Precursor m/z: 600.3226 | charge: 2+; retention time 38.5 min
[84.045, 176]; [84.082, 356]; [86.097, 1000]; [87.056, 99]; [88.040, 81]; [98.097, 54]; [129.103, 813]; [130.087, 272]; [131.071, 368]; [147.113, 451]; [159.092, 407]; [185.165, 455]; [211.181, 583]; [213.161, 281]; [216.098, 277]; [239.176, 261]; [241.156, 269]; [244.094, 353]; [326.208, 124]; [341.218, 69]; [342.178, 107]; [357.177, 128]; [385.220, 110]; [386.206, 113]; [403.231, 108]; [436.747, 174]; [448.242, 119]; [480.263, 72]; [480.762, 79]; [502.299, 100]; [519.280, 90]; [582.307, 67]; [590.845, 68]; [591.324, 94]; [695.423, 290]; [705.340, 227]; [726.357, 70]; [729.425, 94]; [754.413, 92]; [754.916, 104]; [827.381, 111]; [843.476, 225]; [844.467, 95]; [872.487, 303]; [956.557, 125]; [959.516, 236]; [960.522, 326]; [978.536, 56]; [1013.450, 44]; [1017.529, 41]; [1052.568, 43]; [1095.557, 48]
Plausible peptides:
* NEINNLVQQK - secure
PTMs: none | From protein: Protein transport protein YIF1, putative (PF3D7_0820500, Q8IB40) | Protein positions: 424-433
Assignments:
[84.045, 176] [immonium E-H2O]; [84.082, 356] [immonium K-NH3]; [86.097, 1000] [immonium L/I]; [87.056, 99] [a1]; [88.040, 81] [n/a]; [98.097, 54] [n/a]; [129.103, 813] [y1-H2O]; [130.087, 272] [y1-NH3]; [131.071, 368] [n/a]; [147.113, 451] [y1]; [159.092, 407] [n/a]; [185.165, 455] [n/a]; [211.181, 583] [n/a]; [213.161, 281] [n/a]; [216.098, 277] [a2]; [239.176, 261] [n/a]; [241.156, 269] [n/a]; [244.094, 353] [b2]; [326.208, 124] [n/a]; [341.218, 69] [internal-LVQ]; [342.178, 107] [internal-INN]; [357.177, 128] [b3]; [385.220, 110] [y3-H2O]; [386.206, 113] [y3-NH3]; [403.231, 108] [y3]; [436.747, 174] [n/a]; [448.242, 119] [n/a]; [480.263, 72] [n/a]; [480.762, 79] [n/a]; [502.299, 100] [y4]; [519.280, 90] [n/a]; [582.307, 67] [n/a]; [590.845, 68] [n/a]; [591.324, 94] [precursor-H2O²⁺]; [695.423, 290] [n/a]; [705.340, 227] [n/a]; [726.357, 70] [n/a]; [729.425, 94] [y6]; [754.413, 92] [n/a]; [754.916, 104] [n/a]; [827.381, 111] [n/a]; [843.476, 225] [y7]; [844.467, 95] [n/a]; [872.487, 303] [n/a]; [956.557, 125] [y8]; [959.516, 236] [n/a]; [960.522, 326] [n/a]; [978.536, 56] [n/a]; [1013.450, 44] [n/a]; [1017.529, 41] [n/a]; [1052.568, 43] [n/a]; [1095.557, 48] [n/a]

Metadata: The sample derives from Plasmodium falciparum 3D7. The sample: strain: 3D7. Enzymatic digestion was performed using trypsin. Note that the data were acquired on Q Exactive HF-X with HCD fragmentation.